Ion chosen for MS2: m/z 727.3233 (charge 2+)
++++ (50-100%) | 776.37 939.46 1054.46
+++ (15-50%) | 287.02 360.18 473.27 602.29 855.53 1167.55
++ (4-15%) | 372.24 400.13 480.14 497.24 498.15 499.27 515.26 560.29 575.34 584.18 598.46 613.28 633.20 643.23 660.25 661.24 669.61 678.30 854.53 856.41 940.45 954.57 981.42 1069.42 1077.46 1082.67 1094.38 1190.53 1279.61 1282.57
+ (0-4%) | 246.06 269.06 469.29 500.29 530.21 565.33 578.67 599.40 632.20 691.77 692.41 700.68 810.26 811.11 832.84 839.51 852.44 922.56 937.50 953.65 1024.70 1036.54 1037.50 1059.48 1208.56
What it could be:
* NGDIDYC[+71.0371]ELNAR (prob. 90%)
Mods: propionamide on C7
Elemental formula: C59H92N18O23S
Precursor mass error: +1.2 ppm
Share of listed intensity explained: 73%
Bonds covered: 10 of 11
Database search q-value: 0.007
Order not fixed by the main ion series: N1-G2
Ions assigned:
y2	246.06
b3-H2O	269.06
b3	287.02
y3	360.18
a4	372.24
b4	400.13
y4	473.27
b5-H2O	497.24
b5	515.26
y9++ or y5-H2O	584.18
y5	602.29
b6-H2O	660.25
b6-NH3	661.24
b6	678.30
y6	776.37
b7	852.44
y7	939.46
y7 iso1	940.45
b8	981.42
y8-H2O	1036.54
y8	1054.46
b9-NH3	1077.46
b9	1094.38
y9	1167.55
b10-H2O	1190.53
b10	1208.56
b11	1279.61
y10	1282.57

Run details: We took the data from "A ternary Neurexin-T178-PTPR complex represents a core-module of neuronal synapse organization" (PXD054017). Organisms in this study: Mus musculus and Rattus norvegicus. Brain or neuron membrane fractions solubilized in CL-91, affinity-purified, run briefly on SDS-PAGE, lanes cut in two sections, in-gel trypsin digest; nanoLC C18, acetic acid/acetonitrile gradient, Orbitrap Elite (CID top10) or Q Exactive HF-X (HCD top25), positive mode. The proteins underwent trypsin digestion. The technique used to fragment the peptides was CID. The fragment scans are low resolution (about ±0.5 m/z).